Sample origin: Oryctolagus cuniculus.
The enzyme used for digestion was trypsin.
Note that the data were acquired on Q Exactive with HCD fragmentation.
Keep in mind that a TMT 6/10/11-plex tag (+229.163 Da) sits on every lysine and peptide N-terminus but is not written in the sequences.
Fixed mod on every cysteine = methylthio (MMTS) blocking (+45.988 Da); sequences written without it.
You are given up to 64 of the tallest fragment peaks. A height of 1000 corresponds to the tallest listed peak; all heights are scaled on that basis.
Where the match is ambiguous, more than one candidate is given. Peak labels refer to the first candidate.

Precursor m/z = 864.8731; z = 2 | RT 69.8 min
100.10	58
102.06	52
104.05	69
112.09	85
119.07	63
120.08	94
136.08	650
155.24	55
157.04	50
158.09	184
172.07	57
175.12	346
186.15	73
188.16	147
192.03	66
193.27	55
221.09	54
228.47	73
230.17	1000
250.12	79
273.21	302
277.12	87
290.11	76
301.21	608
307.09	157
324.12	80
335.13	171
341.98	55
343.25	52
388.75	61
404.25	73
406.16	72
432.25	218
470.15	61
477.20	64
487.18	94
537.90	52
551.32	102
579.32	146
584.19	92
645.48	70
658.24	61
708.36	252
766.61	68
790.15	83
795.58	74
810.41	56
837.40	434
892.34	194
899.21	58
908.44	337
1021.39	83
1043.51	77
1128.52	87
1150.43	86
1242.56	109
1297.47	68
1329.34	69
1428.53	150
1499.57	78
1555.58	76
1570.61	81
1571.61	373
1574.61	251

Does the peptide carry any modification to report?
None.

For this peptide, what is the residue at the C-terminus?
Arginine (R)

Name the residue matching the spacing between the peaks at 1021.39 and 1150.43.
The distance between the peaks is 129.04, which fits the residue mass of glutamate (E), 129.04.

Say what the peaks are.
102.06 = Imm-E, 104.05 = Imm-M, 112.09 = Imm-R-NH3, 120.08 = Imm-F, 136.08 = Imm-Y, 158.09 = y1-NH3, 172.07 = internal-GN, 175.12 = y1, 221.09 = internal-YG, 230.17 = intact tag, 273.21 = a1, 277.12 = internal-FE, 301.21 = b1, 307.09 = y2-NH3, 324.12 = y2, 335.13 = internal-YGN, 404.25 = a2, 406.16 = internal-FEE, 432.25 = b2, 470.15 = y3-NH3, 477.20 = internal-FEEA, 487.18 = y3, 551.32 = a3, 579.32 = b3, 584.19 = y4-NH3, 658.24 = y5, 708.36 = b4, 837.40 = b5, 892.34 = y7, 908.44 = b6, 1021.39 = y8, 1128.52 = b8, 1150.43 = y9, 1242.56 = b9, 1428.53 = y11

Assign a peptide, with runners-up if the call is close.
1. AMFEEAYGNYCR | 99%

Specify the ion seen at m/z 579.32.
The signal at m/z 579.32 corresponds to b3, namely the first 3 residues (AMF), charge 1+.

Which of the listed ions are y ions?
y1, y2, y3, y5, y7, y8, y9 and y11.

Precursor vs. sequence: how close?
The expected m/z is 864.8727, making the error +0.4 ppm.